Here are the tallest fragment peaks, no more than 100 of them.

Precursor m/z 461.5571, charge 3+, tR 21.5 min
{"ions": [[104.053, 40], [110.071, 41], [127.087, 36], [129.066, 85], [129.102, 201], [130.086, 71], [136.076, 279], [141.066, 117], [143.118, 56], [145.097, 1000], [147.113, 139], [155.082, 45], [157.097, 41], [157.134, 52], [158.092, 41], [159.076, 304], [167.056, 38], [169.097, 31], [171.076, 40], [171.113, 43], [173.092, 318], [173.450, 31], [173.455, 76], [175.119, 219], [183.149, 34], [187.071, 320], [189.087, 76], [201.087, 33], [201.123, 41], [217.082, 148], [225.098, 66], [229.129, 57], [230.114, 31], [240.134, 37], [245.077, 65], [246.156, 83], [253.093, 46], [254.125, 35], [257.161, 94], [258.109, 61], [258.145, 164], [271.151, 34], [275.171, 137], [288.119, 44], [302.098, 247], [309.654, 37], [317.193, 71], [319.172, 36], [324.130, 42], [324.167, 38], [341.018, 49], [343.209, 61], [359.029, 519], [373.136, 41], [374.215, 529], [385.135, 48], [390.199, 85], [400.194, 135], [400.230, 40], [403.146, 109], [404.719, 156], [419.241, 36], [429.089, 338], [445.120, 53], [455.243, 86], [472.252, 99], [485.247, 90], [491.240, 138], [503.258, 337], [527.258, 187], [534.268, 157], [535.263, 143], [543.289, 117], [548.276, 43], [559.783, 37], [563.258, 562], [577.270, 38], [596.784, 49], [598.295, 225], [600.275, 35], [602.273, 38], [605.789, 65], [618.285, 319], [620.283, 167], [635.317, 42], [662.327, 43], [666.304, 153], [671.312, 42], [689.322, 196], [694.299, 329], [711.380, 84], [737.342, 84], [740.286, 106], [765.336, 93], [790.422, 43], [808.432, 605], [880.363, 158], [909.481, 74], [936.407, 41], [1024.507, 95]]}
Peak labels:
mz,ion
129.066,b2
129.102,y1-H2O
130.086,y1-NH3
136.076,imm Y
147.113,y1
230.114,a3
258.109,b3
602.273,b7
Peptide matches: {"GAEVTSGANTNAYK": "90%"}
PTMs: none | Molecular formula: C57H91N17O23 | Mass error: +1.5 ppm | Source protein: Outer membrane porin (SMUL_0926, A0AA86AMI0) | Protein positions: 341-354 | Taxon: Sulfurospirillum multivorans | Stretches of unproven order: G1-A2, V4-G7, A8-Y13
Probably co-isolated: NREYMADEGAAR (3+), giving y1 175.119, y2 246.156, b2 271.151, y3 317.193, y4 374.215, b3 400.194, y5 503.258, b4 563.258, y6 618.285, y7 689.322, b5 694.299, b6 765.336, b7 880.363

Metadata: Species listed for the study: Sulfurospirillum multivorans and Sulfurospirillum cavolei NBRC 109482. Conditions of this sample: material: cells; extract: crude extract, short SDS gel cleanup. Peptides were generated by digestion with trypsin. MS/MS on Orbitrap Fusion, fragmentation by HCD.